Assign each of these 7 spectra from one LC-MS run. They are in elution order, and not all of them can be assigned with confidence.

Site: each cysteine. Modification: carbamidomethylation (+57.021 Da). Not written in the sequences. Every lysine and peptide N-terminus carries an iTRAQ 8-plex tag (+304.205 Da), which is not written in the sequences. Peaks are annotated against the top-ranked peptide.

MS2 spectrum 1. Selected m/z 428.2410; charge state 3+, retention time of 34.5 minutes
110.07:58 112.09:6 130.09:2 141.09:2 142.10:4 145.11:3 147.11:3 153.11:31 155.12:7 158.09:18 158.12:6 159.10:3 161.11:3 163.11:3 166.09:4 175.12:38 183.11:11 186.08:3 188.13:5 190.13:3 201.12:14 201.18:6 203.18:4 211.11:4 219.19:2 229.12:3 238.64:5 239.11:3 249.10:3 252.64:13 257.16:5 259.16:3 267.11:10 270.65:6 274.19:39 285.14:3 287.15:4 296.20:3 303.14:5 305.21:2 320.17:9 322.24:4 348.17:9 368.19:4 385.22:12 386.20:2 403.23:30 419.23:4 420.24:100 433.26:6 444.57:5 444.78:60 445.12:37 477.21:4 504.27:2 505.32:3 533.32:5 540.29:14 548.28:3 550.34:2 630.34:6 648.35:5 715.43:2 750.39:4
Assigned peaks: y1 +R at 175.12 | y2 +V at 274.19 | y3 +E at 403.23 | y4 +H at 540.29 | y4(2+) at 270.65 | y6 +D(-18.01)I at 750.39 | b1 +D at 420.24 | b2 +I at 533.32 | b3 +D(-18.01) at 630.34 | y1-17 at 158.09 | y2-17 at 257.16 | y3-18 at 385.22 | a2 at 505.32 | int. ID(-18.01)-28 at 183.11 | int. EV-28 at 201.12 | int. ID(-18.01) at 211.11 | int. EV at 229.12 | int. HE-28 at 239.11 | int. HE-18 at 249.10 | int. HE at 267.11 | int. D(-18.01)IH at 348.17 | int. D(-18.01)IHE at 477.21 | imm. H at 110.07 | imm. R-17 at 112.09 | cleaved tag at 305.21
Top hit: DID(-18.01)IHEVR (85%)
Bonds covered: 7 of 7
Residues whose order the peaks leave open: none

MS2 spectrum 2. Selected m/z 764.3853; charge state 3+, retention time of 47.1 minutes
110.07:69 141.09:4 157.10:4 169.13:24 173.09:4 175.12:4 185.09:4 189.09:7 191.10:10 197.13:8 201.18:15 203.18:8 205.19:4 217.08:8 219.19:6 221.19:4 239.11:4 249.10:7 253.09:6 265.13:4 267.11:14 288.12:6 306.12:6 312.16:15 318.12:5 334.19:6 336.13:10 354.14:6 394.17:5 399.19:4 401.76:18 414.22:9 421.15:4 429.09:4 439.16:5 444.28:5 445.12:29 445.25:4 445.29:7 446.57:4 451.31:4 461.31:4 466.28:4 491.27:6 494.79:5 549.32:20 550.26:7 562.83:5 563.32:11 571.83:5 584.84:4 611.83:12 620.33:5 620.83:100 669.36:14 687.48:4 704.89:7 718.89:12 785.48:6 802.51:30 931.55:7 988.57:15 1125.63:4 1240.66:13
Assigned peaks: y2 +TA at 191.10 | b1 +R at 461.31 | b3 +LL at 687.48 | b4 +D at 802.51 | b4(2+) at 401.76 | b5 +E at 931.55 | b5(2+) at 466.28 | b6 +G at 988.57 | b6(2+) at 494.79 | b7 +H at 1125.63 | b7(2+) at 563.32 | b8 +D at 1240.66 | b8(2+) at 620.83 | b9(2+) +P at 669.36 | b10(2+) +V at 718.89 | y2-18 at 173.09 | y3-18 at 288.12 | b4-17 at 785.48 | b8-18(2+) at 611.83 | int. SP-28 at 157.10 | int. PV-28 at 169.13 | int. SP at 185.09 | int. ES-28 at 189.09 | int. PV at 197.13 | int. ES at 217.08 | int. HE-28 at 239.11 | int. HE-18 at 249.10 | int. HD at 253.09 | int. HE at 267.11 | int. DPV at 312.16 | int. PVH at 334.19 | int. HES-18 at 336.13 | int. HES at 354.14 | int. SPVD at 399.19 | int. DEGH at 439.16 | int. PVHES at 550.26 | imm. H at 110.07
Top hit: RLLDEGHDPVHESPVDTA (99%)
Bonds covered: 10 of 17
Residues whose order the peaks leave open: H11-D16, T17-A18

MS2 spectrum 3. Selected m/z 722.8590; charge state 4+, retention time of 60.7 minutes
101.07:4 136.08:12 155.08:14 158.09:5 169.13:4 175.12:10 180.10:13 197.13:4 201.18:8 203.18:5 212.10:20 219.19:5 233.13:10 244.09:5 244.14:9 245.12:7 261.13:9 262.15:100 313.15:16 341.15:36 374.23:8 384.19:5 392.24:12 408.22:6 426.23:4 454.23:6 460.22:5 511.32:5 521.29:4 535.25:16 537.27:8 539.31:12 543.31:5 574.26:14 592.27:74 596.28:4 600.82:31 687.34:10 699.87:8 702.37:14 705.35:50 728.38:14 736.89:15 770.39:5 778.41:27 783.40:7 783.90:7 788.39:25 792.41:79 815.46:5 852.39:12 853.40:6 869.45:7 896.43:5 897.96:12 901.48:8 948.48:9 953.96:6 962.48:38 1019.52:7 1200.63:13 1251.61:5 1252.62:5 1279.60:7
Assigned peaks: y1 +R at 175.12 | y2 +S at 262.15 | y5 +GTD at 535.25 | y6 +G at 592.27 | y7 +L at 705.35 | y8 +M(+15.99) at 852.39 | b1 +S at 392.24 | b2 +F at 539.31 | b3 +Y at 702.37 | b4 +L at 815.46 | b6(2+) +NR at 543.31 | b7 +D at 1200.63 | b7(2+) at 600.82 | b9(2+) +PT at 699.87 | b10(2+) +G at 728.38 | b11(2+) +Q at 792.41 | b13(2+) +PG at 869.45 | b14(2+) +G at 897.96 | b15(2+) +E at 962.48 | y1-17 at 158.09 | y2-18 at 244.14 | y2-17 at 245.12 | y4-18 at 460.22 | y6-18 at 574.26 | y7-18 at 687.34 | y8-64 at 788.39 | y9-64 at 901.48 | b11-18(2+) at 783.40 | b11-17(2+) at 783.90 | b15-17(2+) at 953.96 | a2 at 511.32 | int. PG at 155.08 | int. PGG at 212.10 | int. LM(+15.99)-28 at 233.13 | int. GGE at 244.09 | int. LM(+15.99) at 261.13 | int. PGGE at 341.15 | int. PTGQ at 384.19 | int. PGGEL at 454.23 | imm. Q at 101.07 | imm. Y at 136.08
Top hit: SFYLNRDPTGQPGGELM(+15.99)LGGTDSR (99%)
Bonds covered: 18 of 23
Residues whose order the peaks leave open: N5-R6, P8-T9, P12-G13, G20-D22

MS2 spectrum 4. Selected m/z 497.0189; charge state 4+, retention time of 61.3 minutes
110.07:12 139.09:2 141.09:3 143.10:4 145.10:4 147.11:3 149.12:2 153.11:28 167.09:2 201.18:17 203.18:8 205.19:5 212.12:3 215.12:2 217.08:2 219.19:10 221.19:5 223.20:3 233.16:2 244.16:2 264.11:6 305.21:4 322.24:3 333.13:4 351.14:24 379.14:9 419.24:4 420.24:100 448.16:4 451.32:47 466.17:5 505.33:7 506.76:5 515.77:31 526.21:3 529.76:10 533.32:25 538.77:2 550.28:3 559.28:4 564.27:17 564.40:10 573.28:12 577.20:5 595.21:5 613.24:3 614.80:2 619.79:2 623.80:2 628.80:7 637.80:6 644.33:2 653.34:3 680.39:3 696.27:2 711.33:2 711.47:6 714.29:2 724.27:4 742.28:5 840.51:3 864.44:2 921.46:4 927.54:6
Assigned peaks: y1 +K at 451.32 | y2 +L at 564.40 | y3 +F at 711.47 | y4 +E at 840.51 | y5 +S at 927.54 | y9(2+) at 653.34 | b1 +D at 420.24 | b2 +L at 533.32 | b3 +F at 680.39 | b5 +SD(-18.01) at 864.44 | b6 +G at 921.46 | b7(2+) +H at 529.76 | b8(2+) +S at 573.28 | b9(2+) +E at 637.80 | b10(2+) +F at 711.33 | y9-18(2+) at 644.33 | b8-18(2+) at 564.27 | b9-18(2+) at 628.80 | a2 at 505.33 | int. SE at 217.08 | int. SD(-18.01)GH at 379.14 | imm. H at 110.07 | cleaved tag at 305.21
Top hit: DLFSD(-18.01)GHSEFLK (45%); alternatively DLFS(-18.01)DGHSEFLK (45%)
The site of the modification is ambiguous.

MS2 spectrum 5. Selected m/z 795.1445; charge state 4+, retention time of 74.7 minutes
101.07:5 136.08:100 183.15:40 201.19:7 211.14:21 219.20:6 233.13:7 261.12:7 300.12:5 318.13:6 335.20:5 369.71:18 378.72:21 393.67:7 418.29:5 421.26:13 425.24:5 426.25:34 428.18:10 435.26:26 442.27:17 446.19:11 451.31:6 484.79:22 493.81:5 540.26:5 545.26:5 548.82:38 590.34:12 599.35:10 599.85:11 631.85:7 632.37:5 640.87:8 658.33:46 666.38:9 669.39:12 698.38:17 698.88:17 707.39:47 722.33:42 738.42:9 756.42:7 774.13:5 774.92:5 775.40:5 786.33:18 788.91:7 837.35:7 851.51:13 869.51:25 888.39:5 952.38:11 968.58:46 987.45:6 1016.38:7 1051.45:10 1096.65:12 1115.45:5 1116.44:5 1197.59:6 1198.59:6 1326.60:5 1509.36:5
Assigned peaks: y6 at 786.33 | y6(2+) at 393.67 | y8 +DD at 1016.38 | y9 +V at 1115.45 | b1 +H at 442.27 | b4 +GGL at 669.39 | b4(2+) at 335.20 | b5(2+) +S at 378.72 | b6 +L at 869.51 | b6(2+) at 435.26 | b7 +V at 968.58 | b7(2+) at 484.79 | b8 +Q at 1096.65 | b8(2+) at 548.82 | b9(2+) +T at 599.35 | b11(2+) +TD at 707.39 | b12(2+) +Y at 788.91 | b5-18 at 738.42 | b5-18(2+) at 369.71 | b6-18 at 851.51 | b6-18(2+) at 426.25 | b9-18(2+) at 590.34 | b10-18(2+) at 640.87 | b11-18(2+) at 698.38 | b11-17(2+) at 698.88 | int. PI-28 at 183.15 | int. PI at 211.14 | int. YP-28 at 233.13 | int. YP at 261.12 | int. TTD-18 at 300.12 | int. TTD at 318.13 | int. PIVD at 425.24 | int. QTTD at 446.19 | int. PIVDD at 540.26 | imm. Q at 101.07 | imm. Y at 136.08 | b9(2+)+i at 599.85 | y9+i at 1116.44
Top hit: HGGLSLVQTTDYIYPIVDDPYMM(+31.99)GR (55%); alternatively HGGLSLVQTTDYIYPIVDDPYM(+31.99)MGR (35%)
The site of the modification is ambiguous.

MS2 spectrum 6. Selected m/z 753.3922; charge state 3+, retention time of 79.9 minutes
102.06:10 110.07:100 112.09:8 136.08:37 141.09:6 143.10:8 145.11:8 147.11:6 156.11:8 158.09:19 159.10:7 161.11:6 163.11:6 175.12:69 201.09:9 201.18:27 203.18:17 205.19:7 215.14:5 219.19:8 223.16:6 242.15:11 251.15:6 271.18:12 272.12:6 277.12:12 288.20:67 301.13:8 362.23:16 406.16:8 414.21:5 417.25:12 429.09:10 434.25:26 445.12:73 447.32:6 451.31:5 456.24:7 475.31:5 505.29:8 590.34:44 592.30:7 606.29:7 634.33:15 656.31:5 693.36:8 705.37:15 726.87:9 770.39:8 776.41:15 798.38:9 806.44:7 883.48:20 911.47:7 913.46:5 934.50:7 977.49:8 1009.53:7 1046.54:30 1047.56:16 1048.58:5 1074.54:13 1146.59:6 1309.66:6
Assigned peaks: y1 +R at 175.12 | y2 +L at 288.20 | y3 +E at 417.25 | y5 +FE at 693.36 | y6 +L at 806.44 | y7 +Q at 934.50 | b1 +E at 434.25 | b2 +A at 505.29 | b3 +E(+21.98) at 656.31 | b5 +AA at 798.38 | b6 +I at 911.47 | b7 +Y at 1074.54 | b8(2+) +H at 606.29 | b10(2+) +LQ at 726.87 | y1-17 at 158.09 | y2-17 at 271.18 | b14-17(2+) at 977.49 | a5 at 770.39 | a6 at 883.48 | a7 at 1046.54 | int. HL-28 at 223.16 | int. LQ at 242.15 | int. HL at 251.15 | int. FE at 277.12 | int. YH at 301.13 | int. FEE at 406.16 | int. IYH at 414.21 | imm. E at 102.06 | imm. H at 110.07 | imm. R-17 at 112.09 | imm. Y at 136.08 | a7+i at 1047.56
Top hit: EAEAAIYHLQLFEELR with a sodium ion in place of a proton (+21.982 Da) (unlocalised) (90%)

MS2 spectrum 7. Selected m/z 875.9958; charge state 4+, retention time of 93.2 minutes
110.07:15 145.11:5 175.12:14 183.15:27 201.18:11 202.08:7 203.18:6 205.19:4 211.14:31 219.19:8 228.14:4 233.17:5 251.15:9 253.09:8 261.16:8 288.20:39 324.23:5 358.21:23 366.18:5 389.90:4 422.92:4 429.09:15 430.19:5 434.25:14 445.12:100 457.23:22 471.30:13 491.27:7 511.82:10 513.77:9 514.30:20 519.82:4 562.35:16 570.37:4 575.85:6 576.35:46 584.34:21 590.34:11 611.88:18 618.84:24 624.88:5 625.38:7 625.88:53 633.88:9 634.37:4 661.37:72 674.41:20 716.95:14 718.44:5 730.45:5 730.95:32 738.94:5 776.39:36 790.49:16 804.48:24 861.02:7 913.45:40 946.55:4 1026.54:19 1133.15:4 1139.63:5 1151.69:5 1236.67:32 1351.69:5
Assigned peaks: -
Top hit: none found

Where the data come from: Species: Rattus rattus. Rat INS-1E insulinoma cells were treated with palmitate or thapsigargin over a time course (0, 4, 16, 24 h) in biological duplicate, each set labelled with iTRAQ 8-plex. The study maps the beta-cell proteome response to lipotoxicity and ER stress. Sample details: material: INS-1E insulinoma cells; strain: INS-1E. Proteolysis: trypsin. Note that the data were acquired on LTQ Orbitrap Velos with HCD fragmentation.